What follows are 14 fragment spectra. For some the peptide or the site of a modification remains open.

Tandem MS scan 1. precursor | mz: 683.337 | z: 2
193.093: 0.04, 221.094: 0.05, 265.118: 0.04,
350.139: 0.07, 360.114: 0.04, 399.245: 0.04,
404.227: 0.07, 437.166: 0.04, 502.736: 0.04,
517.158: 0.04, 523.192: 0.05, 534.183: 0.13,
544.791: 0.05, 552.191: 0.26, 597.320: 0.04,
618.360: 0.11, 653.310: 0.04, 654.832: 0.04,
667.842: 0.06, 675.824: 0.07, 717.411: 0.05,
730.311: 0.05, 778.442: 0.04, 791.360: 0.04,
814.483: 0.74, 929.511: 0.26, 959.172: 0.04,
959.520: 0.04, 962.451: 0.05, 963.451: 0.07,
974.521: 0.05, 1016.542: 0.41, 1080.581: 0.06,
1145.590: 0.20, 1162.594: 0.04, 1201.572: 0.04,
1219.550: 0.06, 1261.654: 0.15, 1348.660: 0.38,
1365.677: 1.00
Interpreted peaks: b2 = 221.094 | b3 = 350.139 | y3 = 404.227 | b4 = 437.166 | b5-H2O = 534.183 | b5 = 552.191 | y4 = 618.360 | y10²⁺ = 654.832 | b7-H2O = 730.311 | y6 = 814.483 | y7 = 929.511 | b8 = 962.451 | y8 = 1016.542 | y9 = 1145.590 | b10-H2O = 1201.572 | b10 = 1219.550 | prec = 1365.677
Possible sequences:
#1 GYESDPVK[hydroxyisobutyryl]AWK, probability 0.90

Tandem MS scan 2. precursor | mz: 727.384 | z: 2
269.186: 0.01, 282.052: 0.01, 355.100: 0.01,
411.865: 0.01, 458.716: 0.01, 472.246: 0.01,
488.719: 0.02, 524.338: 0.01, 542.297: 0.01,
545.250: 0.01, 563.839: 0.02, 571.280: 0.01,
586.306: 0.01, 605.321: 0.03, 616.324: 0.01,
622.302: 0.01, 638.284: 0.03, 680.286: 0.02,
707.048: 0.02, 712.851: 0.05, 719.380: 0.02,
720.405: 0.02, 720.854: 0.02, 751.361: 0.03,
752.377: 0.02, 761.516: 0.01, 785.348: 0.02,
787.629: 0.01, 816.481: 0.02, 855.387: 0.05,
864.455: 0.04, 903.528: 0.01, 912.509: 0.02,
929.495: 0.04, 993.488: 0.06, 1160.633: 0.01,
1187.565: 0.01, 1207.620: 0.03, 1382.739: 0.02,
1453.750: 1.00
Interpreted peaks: y6 = 638.284 | y7 = 751.361 | b6 = 816.481 | y8 = 864.455 | b7 = 903.528 | y9 = 993.488 | y10 = 1207.620 | prec = 1453.750
Possible sequences:
#1 FVK[hydroxyisobutyryl]ELLSSDAMK, probability 0.40

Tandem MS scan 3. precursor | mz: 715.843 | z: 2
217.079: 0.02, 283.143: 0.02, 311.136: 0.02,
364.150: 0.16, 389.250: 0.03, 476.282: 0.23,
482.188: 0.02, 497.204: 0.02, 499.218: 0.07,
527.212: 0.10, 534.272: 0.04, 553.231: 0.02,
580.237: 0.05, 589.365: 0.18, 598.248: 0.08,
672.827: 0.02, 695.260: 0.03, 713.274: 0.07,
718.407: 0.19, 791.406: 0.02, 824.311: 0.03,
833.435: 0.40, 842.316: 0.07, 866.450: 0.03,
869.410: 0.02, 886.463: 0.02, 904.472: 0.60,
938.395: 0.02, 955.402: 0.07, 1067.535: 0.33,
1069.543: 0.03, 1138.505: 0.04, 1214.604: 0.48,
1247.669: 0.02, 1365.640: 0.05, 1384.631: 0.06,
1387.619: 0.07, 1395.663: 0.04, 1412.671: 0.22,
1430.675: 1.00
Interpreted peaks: b2 = 217.079 | FY-CO internal = 283.143 | FY internal = 311.136 | b3 = 364.150 | y2 = 389.250 | y3 = 476.282 | FYAD internal = 497.204 | a4 = 499.218 | b4 = 527.212 | y8²⁺ = 534.272 | b5-H2O = 580.237 | y4 = 589.365 | b5 = 598.248 | b6-H2O = 695.260 | b6 = 713.274 | y5 = 718.407 | b7-H2O = 824.311 | y6 = 833.435 | b7 = 842.316 | y7-H2O = 886.463 | y7 = 904.472 | b8 = 955.402 | y8 = 1067.535 | y9 = 1214.604 | prec = 1430.675
Possible sequences:
#1 SEFYADEISK[hydroxyisobutyryl]R, probability 0.90

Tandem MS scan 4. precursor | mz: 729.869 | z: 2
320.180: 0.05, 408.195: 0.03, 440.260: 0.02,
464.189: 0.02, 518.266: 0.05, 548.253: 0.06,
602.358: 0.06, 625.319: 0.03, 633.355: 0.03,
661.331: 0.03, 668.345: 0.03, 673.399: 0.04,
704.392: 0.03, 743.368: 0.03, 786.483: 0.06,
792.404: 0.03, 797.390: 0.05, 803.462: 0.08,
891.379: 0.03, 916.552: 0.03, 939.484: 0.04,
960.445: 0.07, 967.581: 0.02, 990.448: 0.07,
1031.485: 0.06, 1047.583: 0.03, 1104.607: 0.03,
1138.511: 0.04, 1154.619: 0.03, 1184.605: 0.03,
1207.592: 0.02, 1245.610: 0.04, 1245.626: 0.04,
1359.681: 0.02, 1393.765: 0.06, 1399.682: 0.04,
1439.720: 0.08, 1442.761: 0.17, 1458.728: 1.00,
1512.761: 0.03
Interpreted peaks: y3 = 408.195 | y5 = 668.345 | y6 = 797.390 | y7 = 960.445 | y8 = 1031.485 | y9 = 1245.626 | y10 = 1359.681 | prec = 1458.728
Possible sequences:
#1 VNK[hydroxyisobutyryl]AYEFLC[Carbamidomethyl]TK, probability 0.40

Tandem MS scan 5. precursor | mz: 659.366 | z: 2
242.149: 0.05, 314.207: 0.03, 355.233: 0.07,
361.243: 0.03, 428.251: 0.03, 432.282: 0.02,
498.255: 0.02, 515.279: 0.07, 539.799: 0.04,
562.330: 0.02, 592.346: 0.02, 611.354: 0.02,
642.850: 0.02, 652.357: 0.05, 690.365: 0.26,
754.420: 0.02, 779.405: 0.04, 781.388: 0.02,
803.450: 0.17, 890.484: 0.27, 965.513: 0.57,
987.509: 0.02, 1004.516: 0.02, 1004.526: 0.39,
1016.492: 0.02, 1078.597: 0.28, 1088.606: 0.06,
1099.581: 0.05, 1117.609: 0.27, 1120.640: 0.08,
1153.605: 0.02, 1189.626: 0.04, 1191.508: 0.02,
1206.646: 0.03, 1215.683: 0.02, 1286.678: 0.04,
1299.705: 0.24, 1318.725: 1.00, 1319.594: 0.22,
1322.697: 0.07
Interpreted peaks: b3 = 314.207 | y2 = 361.243 | b4 = 428.251 | y3 = 432.282 | b5-NH3 = 498.255 | b5 = 515.279 | y5 = 690.365 | y6 = 803.450 | y7 = 890.484 | y8-NH3 = 987.509 | y8 = 1004.526 | y9 = 1117.609 | b10-H2O = 1153.605
Possible sequences:
#1 SLLNSLEEAK[hydroxyisobutyryl]K, probability 0.85

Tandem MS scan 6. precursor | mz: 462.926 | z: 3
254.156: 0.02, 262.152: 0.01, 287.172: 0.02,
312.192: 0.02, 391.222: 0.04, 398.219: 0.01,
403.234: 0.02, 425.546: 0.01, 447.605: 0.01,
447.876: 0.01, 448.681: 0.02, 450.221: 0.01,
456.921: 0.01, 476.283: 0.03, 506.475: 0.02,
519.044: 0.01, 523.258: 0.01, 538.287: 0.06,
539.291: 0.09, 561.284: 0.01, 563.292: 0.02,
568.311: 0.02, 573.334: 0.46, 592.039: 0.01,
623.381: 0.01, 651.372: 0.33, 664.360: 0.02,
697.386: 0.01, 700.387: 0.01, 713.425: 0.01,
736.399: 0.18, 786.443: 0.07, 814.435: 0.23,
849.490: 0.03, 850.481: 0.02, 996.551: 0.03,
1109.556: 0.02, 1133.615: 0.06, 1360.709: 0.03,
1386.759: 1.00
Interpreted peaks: y2 = 262.152 | y4²⁺ = 287.172 | PK[hydroxyisobutyryl] internal = 312.192 | b3 = 391.222 | HFL internal = 398.219 | prec-H2O³⁺ = 456.921 | y3 = 476.283 | b4 = 538.287 | HFLY internal = 561.284 | y4 = 573.334 | a5 = 623.381 | b5 = 651.372 | y5 = 736.399 | a6 = 786.443 | b6 = 814.435 | y6 = 849.490 | y7 = 996.551 | y8 = 1133.615 | prec = 1386.759
Possible sequences:
#1 RPHFLYPK[hydroxyisobutyryl]SR, probability 0.90

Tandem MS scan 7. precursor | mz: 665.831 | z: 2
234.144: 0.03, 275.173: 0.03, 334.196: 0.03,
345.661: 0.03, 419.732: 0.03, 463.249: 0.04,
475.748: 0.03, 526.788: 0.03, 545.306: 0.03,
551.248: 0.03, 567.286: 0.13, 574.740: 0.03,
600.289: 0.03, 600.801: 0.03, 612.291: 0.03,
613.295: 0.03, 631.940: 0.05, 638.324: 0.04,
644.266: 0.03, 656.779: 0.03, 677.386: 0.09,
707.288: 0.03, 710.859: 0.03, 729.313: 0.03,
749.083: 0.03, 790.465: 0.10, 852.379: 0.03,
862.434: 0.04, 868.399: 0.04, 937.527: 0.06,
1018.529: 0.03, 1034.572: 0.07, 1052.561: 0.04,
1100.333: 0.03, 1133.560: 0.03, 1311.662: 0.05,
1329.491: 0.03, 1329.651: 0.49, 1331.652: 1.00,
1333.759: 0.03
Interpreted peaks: y2 = 275.173 | y4 = 463.249 | y8²⁺ = 526.788 | y5 = 677.386 | y6 = 790.465 | b6 = 868.399 | y7 = 937.527 | y8 = 1052.561
Possible sequences:
#1 YDDFLK[hydroxyisobutyryl]STQK, probability 0.40

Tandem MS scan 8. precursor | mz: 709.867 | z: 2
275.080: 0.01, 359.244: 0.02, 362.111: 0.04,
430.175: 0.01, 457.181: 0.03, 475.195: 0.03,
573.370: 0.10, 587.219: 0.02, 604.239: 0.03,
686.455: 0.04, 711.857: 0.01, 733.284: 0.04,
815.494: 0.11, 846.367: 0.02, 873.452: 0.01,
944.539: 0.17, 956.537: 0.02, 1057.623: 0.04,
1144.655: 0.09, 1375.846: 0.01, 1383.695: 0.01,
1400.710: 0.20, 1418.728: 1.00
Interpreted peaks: b2 = 275.080 | y3 = 359.244 | b3 = 362.111 | b4-H2O = 457.181 | b4 = 475.195 | y4 = 573.370 | b5-NH3 = 587.219 | b5 = 604.239 | y5 = 686.455 | b6 = 733.284 | y6 = 815.494 | b7 = 846.367 | y7 = 944.539 | y8 = 1057.623 | y9 = 1144.655 | prec = 1418.728
Possible sequences:
#1 C[Carbamidomethyl]NSLEEIK[hydroxyisobutyryl]ALR, probability 0.90

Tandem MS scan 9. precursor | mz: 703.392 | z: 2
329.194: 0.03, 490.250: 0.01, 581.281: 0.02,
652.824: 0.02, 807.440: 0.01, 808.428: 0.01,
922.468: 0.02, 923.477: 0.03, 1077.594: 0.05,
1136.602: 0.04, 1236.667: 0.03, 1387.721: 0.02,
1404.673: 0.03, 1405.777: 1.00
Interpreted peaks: y3 = 329.194 | y5 = 581.281 | y7 = 807.440 | y8 = 922.468 | b9 = 1077.594 | y9 = 1136.602 | prec = 1405.777
Possible sequences:
#1 GIVK[hydroxyisobutyryl]DIIHDPGR, probability 0.40

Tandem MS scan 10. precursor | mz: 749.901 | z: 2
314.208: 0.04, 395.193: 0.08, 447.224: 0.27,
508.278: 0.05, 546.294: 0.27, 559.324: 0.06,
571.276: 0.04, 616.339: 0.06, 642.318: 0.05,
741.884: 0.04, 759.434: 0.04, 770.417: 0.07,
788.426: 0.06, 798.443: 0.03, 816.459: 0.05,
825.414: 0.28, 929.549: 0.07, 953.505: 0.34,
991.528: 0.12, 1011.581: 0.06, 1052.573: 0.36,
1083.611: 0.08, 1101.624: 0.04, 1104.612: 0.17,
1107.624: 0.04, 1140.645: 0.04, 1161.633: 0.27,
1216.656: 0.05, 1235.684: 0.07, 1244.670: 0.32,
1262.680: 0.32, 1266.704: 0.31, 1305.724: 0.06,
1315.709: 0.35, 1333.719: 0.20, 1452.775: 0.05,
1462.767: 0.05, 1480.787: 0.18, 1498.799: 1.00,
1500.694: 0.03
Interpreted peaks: K[hydroxyisobutyryl]V internal = 314.208 | y4 = 395.193 | b3 = 447.224 | y5 = 508.278 | b4 = 546.294 | y8 = 825.414 | y9 = 953.505 | b8 = 991.528 | y10 = 1052.573 | b9 = 1104.612 | b10 = 1161.633 | b11-H2O = 1244.670 | b11 = 1262.680 | y11 = 1266.704 | a12 = 1305.724 | b12-H2O = 1315.709 | b12 = 1333.719 | prec = 1498.799
Possible sequences:
#1 TMK[hydroxyisobutyryl]VKPGYLGTAF, probability 0.90

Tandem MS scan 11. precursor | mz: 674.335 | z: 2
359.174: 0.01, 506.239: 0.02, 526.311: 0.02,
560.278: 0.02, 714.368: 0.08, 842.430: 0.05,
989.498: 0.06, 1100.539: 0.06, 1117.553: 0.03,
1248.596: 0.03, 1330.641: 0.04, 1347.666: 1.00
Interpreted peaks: b3 = 359.174 | b4 = 506.239 | y3 = 526.311 | y5 = 714.368 | y6 = 842.430 | y7 = 989.498 | y8-NH3 = 1100.539 | y8 = 1117.553 | y9 = 1248.596 | prec = 1347.666
Possible sequences:
#1 VMQFQGMK[hydroxyisobutyryl]HR, probability 0.85

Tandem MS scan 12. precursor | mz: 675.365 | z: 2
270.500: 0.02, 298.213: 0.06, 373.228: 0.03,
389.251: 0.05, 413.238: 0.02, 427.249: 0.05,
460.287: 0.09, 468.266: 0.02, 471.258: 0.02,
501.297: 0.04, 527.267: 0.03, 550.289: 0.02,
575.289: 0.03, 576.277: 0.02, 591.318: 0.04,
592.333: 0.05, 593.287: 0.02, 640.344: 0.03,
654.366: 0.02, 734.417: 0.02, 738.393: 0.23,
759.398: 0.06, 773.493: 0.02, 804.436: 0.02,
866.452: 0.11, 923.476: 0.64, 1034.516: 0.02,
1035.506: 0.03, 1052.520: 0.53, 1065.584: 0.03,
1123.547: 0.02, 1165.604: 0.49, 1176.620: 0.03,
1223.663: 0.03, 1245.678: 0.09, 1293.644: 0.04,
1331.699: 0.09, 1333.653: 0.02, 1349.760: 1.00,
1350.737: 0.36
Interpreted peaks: b3 = 298.213 | y2 = 389.251 | LIEG internal = 413.238 | b4 = 427.249 | y3 = 460.287 | y4 = 591.318 | y5 = 738.393 | b7 = 759.398 | y6 = 866.452 | y7 = 923.476 | y8-H2O = 1034.516 | y8-NH3 = 1035.506 | y8 = 1052.520 | y9 = 1165.604
Possible sequences:
#1 ALIEGQFMAK[hydroxyisobutyryl]R, probability 0.90

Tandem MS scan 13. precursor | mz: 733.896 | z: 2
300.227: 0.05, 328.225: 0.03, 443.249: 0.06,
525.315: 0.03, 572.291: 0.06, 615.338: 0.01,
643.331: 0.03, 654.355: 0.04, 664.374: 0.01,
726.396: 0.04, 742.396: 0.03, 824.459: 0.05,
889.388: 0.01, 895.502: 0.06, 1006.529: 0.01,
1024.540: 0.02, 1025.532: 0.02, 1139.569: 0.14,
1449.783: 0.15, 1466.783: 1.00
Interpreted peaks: a2 = 300.227 | b2 = 328.225 | b3 = 443.249 | y5 = 525.315 | b4 = 572.291 | a5 = 615.338 | b5 = 643.331 | y6 = 654.355 | b6 = 742.396 | y8 = 824.459 | y9 = 895.502 | y10-H2O = 1006.529 | y10 = 1024.540 | y11 = 1139.569 | prec = 1466.783
Possible sequences:
#1 K[hydroxyisobutyryl]LDEAVAEAHLGK, probability 0.90

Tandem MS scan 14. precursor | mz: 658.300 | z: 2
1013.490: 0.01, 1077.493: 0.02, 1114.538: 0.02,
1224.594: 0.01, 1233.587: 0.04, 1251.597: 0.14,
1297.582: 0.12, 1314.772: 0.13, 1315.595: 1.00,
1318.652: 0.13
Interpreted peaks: y7-CH4SO = 1013.490 | y7 = 1077.493 | y8-CH4SO = 1114.538 | prec = 1315.595
Possible sequences:
#1 HTC[Carbamidomethyl]M[Oxidation]K[hydroxyisobutyryl]FYAR, probability 0.35

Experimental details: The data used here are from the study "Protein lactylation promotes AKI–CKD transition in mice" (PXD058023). Source organism: Mus musculus. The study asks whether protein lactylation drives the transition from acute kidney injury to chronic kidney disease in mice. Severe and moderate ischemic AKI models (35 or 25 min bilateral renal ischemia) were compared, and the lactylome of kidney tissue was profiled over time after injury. The peptides result from digestion with trypsin. Run on timsTOF Pro. Charge deconvolution was applied to those fragments whose charge was readable.